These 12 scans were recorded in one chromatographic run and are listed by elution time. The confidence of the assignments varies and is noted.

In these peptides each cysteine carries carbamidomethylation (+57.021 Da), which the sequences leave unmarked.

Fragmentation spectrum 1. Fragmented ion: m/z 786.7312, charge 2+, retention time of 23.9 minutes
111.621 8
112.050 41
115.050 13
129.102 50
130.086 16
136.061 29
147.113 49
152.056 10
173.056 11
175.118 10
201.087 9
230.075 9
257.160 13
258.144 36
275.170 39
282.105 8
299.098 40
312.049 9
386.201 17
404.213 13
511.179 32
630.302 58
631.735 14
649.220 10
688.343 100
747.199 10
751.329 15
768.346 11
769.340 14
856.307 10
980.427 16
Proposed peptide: GGDS(ph)PDS(ph)S(ph)PEEQK
Reliability: strong, 95%
Annotation: [(115.050, "b_2"), (129.102, "y_1-H2O"), (130.086, "y_1-NH3"), (147.113, "y_1"), (173.056, "int(GD)"), (230.075, "b_3"), (257.160, "y_2-H2O"), (258.144, "y_2-NH3"), (275.170, "y_2"), (299.098, "b_4-H3PO4"), (386.201, "y_3-H2O"), (404.213, "y_3"), (511.179, "b_6-H3PO4"), (630.302, "y_5")]

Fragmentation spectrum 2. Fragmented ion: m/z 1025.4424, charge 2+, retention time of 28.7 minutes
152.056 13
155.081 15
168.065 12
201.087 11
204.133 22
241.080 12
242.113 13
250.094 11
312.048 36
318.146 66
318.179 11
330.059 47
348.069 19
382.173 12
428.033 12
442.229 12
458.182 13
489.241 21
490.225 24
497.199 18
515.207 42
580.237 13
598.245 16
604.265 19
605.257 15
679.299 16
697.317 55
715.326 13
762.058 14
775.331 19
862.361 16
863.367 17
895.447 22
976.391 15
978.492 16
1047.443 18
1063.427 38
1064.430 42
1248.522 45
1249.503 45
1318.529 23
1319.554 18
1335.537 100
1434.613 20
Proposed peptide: GPSGTDTVSGQSNSGNN(deam)GNNGK
Reliability: moderate, 75%
Also possible: GPSGTDTVSGQSNSGNNGNN(deam)GK (very weak, 10%); GPSGTDTVSGQSNSGNNGN(deam)NGK (very weak, 10%)
Too few site-determining ions to place the modification firmly.
Annotation (top candidate): [(155.081, "b_2"), (204.133, "y_2"), (242.113, "b_3"), (318.179, "y_3"), (382.173, "b_5-H2O"), (489.241, "y_5"), (497.199, "b_6-H2O"), (515.207, "b_6"), (598.245, "b_7-H2O"), (604.265, "y_6"), (697.317, "b_8-H2O"), (715.326, "b_8"), (775.331, "y_8"), (862.361, "y_9"), (863.367, "y_9 13C"), (976.391, "y_10"), (1063.427, "y_11"), (1064.430, "y_11 13C"), (1248.522, "y_13"), (1318.529, "y_14-NH3"), (1335.537, "y_14"), (1434.613, "y_15")]

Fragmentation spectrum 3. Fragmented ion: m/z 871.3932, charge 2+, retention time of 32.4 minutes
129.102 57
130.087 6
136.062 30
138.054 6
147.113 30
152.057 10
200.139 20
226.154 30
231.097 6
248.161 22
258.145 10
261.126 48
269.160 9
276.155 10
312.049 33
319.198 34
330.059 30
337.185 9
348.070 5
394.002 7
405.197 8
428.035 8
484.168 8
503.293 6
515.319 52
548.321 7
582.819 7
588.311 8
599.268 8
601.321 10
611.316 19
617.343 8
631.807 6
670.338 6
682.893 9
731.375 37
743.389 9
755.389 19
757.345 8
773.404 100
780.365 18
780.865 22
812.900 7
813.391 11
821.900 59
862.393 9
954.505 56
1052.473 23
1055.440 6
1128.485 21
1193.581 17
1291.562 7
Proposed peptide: KPEEDASSSQS(ph)PVATK isolated at M+1
Reliability: weak, 60%
Also possible: KPEEDASSS(ph)QSPVATK isolated at M+1 (very weak, 15%); KPEEDASS(ph)SQSPVATK isolated at M+1 (very weak, 15%); other (very weak, 10%)
Too few site-determining ions to place the modification firmly.
Annotation (top candidate): [(129.102, "y_1-H2O"), (130.087, "y_1-NH3"), (147.113, "y_1"), (226.154, "b_2"), (248.161, "y_2"), (319.198, "y_3"), (337.185, "b_3-H2O"), (515.319, "y_5"), (599.268, "b_5"), (821.900, "precursor-H3PO4^2+"), (1128.485, "b_11-H3PO4")]

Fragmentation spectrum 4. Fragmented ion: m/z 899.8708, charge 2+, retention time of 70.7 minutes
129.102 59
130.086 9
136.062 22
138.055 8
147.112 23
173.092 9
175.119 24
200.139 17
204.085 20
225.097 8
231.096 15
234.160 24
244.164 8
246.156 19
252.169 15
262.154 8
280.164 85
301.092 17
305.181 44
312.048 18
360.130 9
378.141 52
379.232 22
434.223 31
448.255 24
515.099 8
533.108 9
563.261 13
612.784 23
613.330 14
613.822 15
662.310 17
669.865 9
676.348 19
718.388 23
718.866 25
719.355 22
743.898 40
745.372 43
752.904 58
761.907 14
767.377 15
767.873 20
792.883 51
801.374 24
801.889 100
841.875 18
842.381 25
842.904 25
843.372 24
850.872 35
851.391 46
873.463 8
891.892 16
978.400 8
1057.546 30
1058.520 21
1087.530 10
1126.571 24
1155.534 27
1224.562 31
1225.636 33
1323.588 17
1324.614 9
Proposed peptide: S(ph)PLVS(ph)PSKS(ph)LEEGTK
Reliability: very strong, 98%
Annotation: [(129.102, "y_1-H2O"), (130.086, "y_1-NH3"), (147.112, "y_1"), (280.164, "b_3-H3PO4"), (305.181, "y_3"), (360.130, "b_3-H2O"), (378.141, "b_3"), (379.232, "b_4-H3PO4"), (434.223, "y_4"), (563.261, "y_5"), (662.310, "y_12-H3PO4^2+"), (676.348, "y_6"), (745.372, "y_7-H3PO4"), (767.377, "y_14-H3PO4^2+"), (767.873, "y_14-H3PO4^2+ 13C"), (850.872, "precursor-H3PO4^2+"), (873.463, "y_8-H3PO4"), (1057.546, "y_10-H3PO4"), (1155.534, "y_10")]

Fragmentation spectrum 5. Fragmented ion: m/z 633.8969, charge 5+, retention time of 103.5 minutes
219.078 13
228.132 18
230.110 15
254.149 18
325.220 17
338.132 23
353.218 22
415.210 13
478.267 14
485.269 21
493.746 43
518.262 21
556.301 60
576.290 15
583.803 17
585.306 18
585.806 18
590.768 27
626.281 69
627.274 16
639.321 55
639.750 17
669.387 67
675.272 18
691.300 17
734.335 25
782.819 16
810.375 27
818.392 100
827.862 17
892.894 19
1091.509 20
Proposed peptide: KAEGVALTNATGAVESTSQAGDRGS(ph)VSSYDR isolated at M+1
Reliability: moderate, 65%
Also possible: KAEGVALTNATGAVESTSQAGDRGSVS(ph)SYDR isolated at M+1 (very weak, 10%); KAEGVALTNATGAVESTSQAGDRGSVSS(ph)YDR isolated at M+1 (very weak, 10%); other (very weak, 15%)
Too few site-determining ions to place the modification firmly.
Annotation (top candidate): [(228.132, "int(GVA)"), (230.110, "int(ATG)"), (338.132, "int(SSY)"), (478.267, "b_10^2+"), (485.269, "b_5"), (556.301, "b_6"), (583.803, "b_13-H2O^2+"), (590.768, "y_11-H3PO4^2+"), (626.281, "y_12-H3PO4^2+"), (627.274, "y_5"), (639.750, "y_11^2+"), (669.387, "b_7"), (675.272, "y_12^2+"), (782.819, "y_14^2+"), (827.862, "y_16-H3PO4^2+")]

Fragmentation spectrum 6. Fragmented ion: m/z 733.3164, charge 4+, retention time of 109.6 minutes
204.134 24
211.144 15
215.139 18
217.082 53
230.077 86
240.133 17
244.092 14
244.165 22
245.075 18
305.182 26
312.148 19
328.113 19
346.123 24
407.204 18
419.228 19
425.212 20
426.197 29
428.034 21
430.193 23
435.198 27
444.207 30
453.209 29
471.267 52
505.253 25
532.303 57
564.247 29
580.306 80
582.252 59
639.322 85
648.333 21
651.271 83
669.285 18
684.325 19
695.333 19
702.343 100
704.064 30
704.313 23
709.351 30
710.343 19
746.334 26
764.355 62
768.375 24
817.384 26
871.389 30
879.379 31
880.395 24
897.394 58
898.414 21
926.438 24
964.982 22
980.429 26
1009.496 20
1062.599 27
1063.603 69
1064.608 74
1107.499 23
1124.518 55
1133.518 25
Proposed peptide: ESVHESIDT(ph)MSPM(ox)HKN(deam)GDKEFQTGK isolated at M+1
Reliability: strong, 90%
Annotation: [(204.134, "y_2"), (217.082, "b_2"), (305.182, "y_3"), (419.228, "y_7^2+"), (425.212, "a_4"), (430.193, "int(GDKE)"), (435.198, "b_4-H2O"), (453.209, "b_4"), (505.253, "y_9^2+"), (564.247, "b_5-H2O"), (580.306, "y_5"), (582.252, "b_5"), (651.271, "b_6-H2O"), (669.285, "b_6"), (695.333, "y_12^2+"), (709.351, "y_6"), (764.355, "b_7-H2O"), (817.384, "y_14^2+"), (879.379, "b_8-H2O"), (897.394, "b_8"), (980.429, "b_9-H3PO4"), (1009.496, "y_9"), (1107.499, "y_10-NH3"), (1124.518, "y_10")]

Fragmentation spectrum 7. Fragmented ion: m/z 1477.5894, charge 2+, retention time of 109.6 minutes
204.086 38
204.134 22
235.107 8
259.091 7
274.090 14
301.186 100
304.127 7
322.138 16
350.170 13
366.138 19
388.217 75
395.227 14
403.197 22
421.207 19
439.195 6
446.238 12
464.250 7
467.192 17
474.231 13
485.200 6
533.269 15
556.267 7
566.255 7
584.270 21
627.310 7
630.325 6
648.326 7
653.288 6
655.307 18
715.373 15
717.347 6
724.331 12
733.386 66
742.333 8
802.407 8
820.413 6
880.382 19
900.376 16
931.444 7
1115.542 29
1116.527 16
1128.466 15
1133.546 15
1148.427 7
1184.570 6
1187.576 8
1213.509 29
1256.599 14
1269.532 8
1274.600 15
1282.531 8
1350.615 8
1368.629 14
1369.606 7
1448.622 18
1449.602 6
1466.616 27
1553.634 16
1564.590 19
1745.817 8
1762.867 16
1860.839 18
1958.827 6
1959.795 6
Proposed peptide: AYSYVASS(ph)SPPLSPSS(ph)PSES(ph)PTFSPGK
Reliability: strong, 85%
Also possible: AYSYVASSS(ph)PPLSPS(ph)SPSES(ph)PTFSPGK (very weak, 10%)
Too few site-determining ions to place the modification firmly.
Annotation (top candidate): [(204.134, "y_2"), (235.107, "b_2"), (301.186, "y_3"), (304.127, "b_3-H2O"), (322.138, "b_3"), (350.170, "int(SYV)"), (388.217, "y_4"), (395.227, "int(SPPL)"), (421.207, "int(SYVA)"), (467.192, "b_4-H2O"), (485.200, "b_4"), (566.255, "b_5-H2O"), (584.270, "b_5"), (627.310, "a_6"), (655.307, "b_6"), (715.373, "y_7-H2O"), (724.331, "b_7-H2O"), (733.386, "y_7"), (742.333, "b_7"), (802.407, "y_8-H3PO4"), (900.376, "y_8"), (931.444, "y_9-H3PO4"), (1115.542, "y_11-H3PO4"), (1213.509, "y_11"), (1282.531, "y_12-H3PO4"), (1466.616, "y_14-H3PO4"), (1553.634, "y_15-H3PO4"), (1564.590, "y_14"), (1860.839, "y_18-H3PO4"), (1958.827, "y_18")]

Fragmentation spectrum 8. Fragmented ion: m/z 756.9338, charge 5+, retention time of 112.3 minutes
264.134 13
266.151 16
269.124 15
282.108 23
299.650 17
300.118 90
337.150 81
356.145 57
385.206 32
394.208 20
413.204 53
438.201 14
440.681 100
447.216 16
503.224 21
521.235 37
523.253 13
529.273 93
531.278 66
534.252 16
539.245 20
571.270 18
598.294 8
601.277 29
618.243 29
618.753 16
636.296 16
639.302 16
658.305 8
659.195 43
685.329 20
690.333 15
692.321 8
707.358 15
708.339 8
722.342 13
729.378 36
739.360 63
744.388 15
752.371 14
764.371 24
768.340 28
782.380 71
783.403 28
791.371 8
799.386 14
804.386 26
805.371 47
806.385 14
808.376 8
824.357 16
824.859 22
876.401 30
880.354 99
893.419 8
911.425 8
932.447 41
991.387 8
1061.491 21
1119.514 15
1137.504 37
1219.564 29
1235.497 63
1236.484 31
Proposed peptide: EPQPSPPAQETGYSTLAQSYPSDLPEEPSS(ph)PQER isolated at M+1
Reliability: strong, 90%
Annotation: [(266.151, "int(PPA)"), (282.108, "int(PSD-H2O)"), (299.650, "y_5-H3PO4^2+"), (300.118, "int(PSD)"), (337.150, "b_3-H2O"), (356.145, "int(PEE)"), (394.208, "int(PPAQ)"), (413.204, "int(PSDL)"), (440.681, "y_7^2+"), (521.235, "b_5-H2O"), (523.253, "int(PPAQE)"), (529.273, "y_4"), (539.245, "b_5"), (598.294, "y_5-H3PO4"), (618.243, "y_10^2+"), (636.296, "b_6"), (639.302, "int(PSDLPE)"), (685.329, "y_6-H3PO4"), (782.380, "y_7-H3PO4"), (804.386, "b_8"), (824.357, "y_14^2+"), (824.859, "y_14^2+ 13C"), (880.354, "y_7"), (911.425, "y_8-H3PO4"), (932.447, "b_9"), (991.387, "y_8-H2O"), (1061.491, "b_10"), (1137.504, "y_10-H3PO4"), (1219.564, "b_12"), (1235.497, "y_10")]

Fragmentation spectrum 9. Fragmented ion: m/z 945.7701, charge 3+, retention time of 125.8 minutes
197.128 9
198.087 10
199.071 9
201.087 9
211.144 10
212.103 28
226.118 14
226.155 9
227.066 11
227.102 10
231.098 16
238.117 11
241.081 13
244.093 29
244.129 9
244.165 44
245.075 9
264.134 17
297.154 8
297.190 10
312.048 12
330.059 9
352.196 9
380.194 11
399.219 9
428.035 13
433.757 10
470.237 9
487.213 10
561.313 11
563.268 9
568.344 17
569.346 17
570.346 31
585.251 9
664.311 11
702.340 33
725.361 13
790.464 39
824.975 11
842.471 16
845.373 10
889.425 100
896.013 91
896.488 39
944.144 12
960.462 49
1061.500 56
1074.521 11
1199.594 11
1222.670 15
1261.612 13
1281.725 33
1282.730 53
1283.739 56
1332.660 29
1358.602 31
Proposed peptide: LSS(ph)FATSVAEDQSVASLTAPQTEETGK isolated at M+1
Reliability: very weak, 25%
Also possible: LS(ph)SFATSVAEDQSVASLTAPQTEETGK isolated at M+1 (very weak, 25%); LSSFATS(ph)VAEDQSVASLTAPQTEETGK isolated at M+1 (very weak, 15%); LSSFAT(ph)SVAEDQSVASLTAPQTEETGK isolated at M+1 (very weak, 10%); other (very weak, 25%)
Too few site-determining ions to place the modification firmly.
Annotation (top candidate): [(297.154, "int(APQ)"), (563.268, "y_5"), (585.251, "int(PQTEE)"), (664.311, "y_6"), (889.425, "y_8"), (960.462, "y_9"), (1061.500, "y_10"), (1074.521, "y_21^2+"), (1261.612, "y_12"), (1332.660, "y_13")]

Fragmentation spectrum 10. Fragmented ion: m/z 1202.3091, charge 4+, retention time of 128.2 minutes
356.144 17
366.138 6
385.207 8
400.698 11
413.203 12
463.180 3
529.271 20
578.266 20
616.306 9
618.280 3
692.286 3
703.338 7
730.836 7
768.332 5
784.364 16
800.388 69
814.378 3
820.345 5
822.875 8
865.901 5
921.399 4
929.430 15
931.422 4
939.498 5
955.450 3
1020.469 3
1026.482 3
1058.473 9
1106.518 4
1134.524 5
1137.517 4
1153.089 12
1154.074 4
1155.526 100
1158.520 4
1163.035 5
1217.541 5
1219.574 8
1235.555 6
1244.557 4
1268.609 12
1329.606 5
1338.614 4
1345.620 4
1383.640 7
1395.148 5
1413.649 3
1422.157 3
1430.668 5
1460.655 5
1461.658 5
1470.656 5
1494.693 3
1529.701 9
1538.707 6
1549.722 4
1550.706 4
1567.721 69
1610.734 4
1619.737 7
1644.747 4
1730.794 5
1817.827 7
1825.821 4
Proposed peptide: unknown

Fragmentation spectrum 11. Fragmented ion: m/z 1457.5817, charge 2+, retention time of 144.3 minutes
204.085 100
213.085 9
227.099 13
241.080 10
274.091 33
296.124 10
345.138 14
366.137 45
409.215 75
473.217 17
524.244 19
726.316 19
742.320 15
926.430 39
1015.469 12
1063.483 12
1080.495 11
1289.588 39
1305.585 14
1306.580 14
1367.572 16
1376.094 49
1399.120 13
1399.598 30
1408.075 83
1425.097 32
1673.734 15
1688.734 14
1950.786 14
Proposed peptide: SEQSSM(ox)SIEFGQES(ph)PEHSLAMDFSR isolated at M+2
Reliability: moderate, 75%
Also possible: other (very weak, 25%)
Annotation: [(345.138, "b_3"), (409.215, "y_3"), (524.244, "y_4"), (726.316, "y_6"), (926.430, "y_8"), (1063.483, "y_9"), (1289.588, "y_11")]

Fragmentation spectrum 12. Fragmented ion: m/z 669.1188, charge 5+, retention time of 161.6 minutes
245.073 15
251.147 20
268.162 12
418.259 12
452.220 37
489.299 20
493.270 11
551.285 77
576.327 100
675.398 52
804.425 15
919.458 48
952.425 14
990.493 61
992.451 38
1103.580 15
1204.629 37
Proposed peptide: HLSNVSSTGSIDM(ox)VDS(ph)PQLATLADEVSASLAK isolated at M+2
Reliability: very weak, 35%
Also possible: HLSNVSS(ph)TGSIDM(ox)VDSPQLATLADEVSASLAK isolated at M+2 (very weak, 15%); HLSNVSSTGS(ph)IDM(ox)VDSPQLATLADEVSASLAK isolated at M+2 (very weak, 15%); HLSNVS(ph)STGSIDM(ox)VDSPQLATLADEVSASLAK isolated at M+2 (very weak, 15%); other (very weak, 20%)
Too few site-determining ions to place the modification firmly.
Annotation (top candidate): [(245.073, "int(DE)"), (251.147, "b_2"), (418.259, "y_4"), (452.220, "b_4"), (489.299, "y_5"), (551.285, "b_5"), (576.327, "y_6"), (675.398, "y_7"), (804.425, "y_8"), (919.458, "y_9"), (952.425, "b_10-H2O"), (990.493, "y_10"), (1103.580, "y_11"), (1204.629, "y_12")]

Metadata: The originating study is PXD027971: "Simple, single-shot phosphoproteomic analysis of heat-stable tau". Organisms in this study: Macaca mulatta and Rattus norvegicus. The study develops an antibody-free, single-shot LC-MS/MS method to profile phosphorylation across the whole heat-stable tau protein, first in young versus aged rat frontal cortex and then in rhesus macaque prefrontal cortex. Macaques of different ages, young (<18 years) and aged (>18 years), including an aged animal with known low tau phosphorylation, were analysed. Each sample was run as total lysate and after TiO2 phosphopeptide enrichment, using either DTT or TCEP reduction. The sample: material: dorsolateral prefrontal cortex; time: 15.5 years of age; age group: young; extract: heat-stable fraction, TiO2 phosphopeptide enrichment. Proteolytic enzyme: trypsin. Measured on Q Exactive.